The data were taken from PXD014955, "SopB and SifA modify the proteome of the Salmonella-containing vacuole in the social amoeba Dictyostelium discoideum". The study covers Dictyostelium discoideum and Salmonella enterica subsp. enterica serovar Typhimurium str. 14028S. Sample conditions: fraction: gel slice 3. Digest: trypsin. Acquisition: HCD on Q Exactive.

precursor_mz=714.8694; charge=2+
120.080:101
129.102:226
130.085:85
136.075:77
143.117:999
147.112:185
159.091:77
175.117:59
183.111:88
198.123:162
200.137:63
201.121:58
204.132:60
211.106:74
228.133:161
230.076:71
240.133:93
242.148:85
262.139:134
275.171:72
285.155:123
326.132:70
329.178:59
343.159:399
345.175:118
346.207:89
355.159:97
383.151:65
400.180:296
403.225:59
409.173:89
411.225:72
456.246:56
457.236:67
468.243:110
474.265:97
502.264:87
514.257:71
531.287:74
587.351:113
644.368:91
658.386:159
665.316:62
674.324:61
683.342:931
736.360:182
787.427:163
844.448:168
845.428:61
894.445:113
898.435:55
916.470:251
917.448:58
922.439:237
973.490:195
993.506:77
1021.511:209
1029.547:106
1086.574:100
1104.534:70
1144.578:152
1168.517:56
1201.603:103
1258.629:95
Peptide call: LNDLEE[+57.0215]ALQQAK, probability 35%; else LNDLE[+57.0215]EALQQAK, probability 35%
The site of the modification is ambiguous.
Observed mass: 1427.724 Da
Ions assigned for the leading candidate:
120.080:101 unknown
129.102:226 y_1-H2O
130.085:85 y_1-NH3
136.075:77 unknown
143.117:999 unknown
147.112:185 y_1
159.091:77 unknown
175.117:59 unknown
183.111:88 unknown
198.123:162 unknown
200.137:63 a_2
201.121:58 y_2-NH3
204.132:60 unknown
211.106:74 b_2-NH3
228.133:161 b_2
230.076:71 unknown
240.133:93 unknown
242.148:85 unknown
262.139:134 unknown
275.171:72 unknown
285.155:123 unknown
326.132:70 b_3-NH3
329.178:59 y_3-NH3
343.159:399 b_3
345.175:118 unknown
346.207:89 y_3
355.159:97 unknown
383.151:65 unknown
400.180:296 unknown
403.225:59 unknown
409.173:89 unknown
411.225:72 unknown
456.246:56 b_4
457.236:67 y_4-NH3
468.243:110 unknown
474.265:97 y_4
502.264:87 unknown
514.257:71 unknown
531.287:74 unknown
587.351:113 y_5
644.368:91 unknown
658.386:159 y_6
665.316:62 unknown
674.324:61 unknown
683.342:931 unknown
736.360:182 unknown
787.427:163 unknown
844.448:168 y_7
845.428:61 unknown
894.445:113 unknown
898.435:55 unknown
916.470:251 unknown
917.448:58 unknown
922.439:237 unknown
973.490:195 y_8
993.506:77 unknown
1021.511:209 unknown
1029.547:106 unknown
1086.574:100 y_9
1104.534:70 unknown
1144.578:152 unknown
1168.517:56 unknown
1201.603:103 y_10
1258.629:95 unknown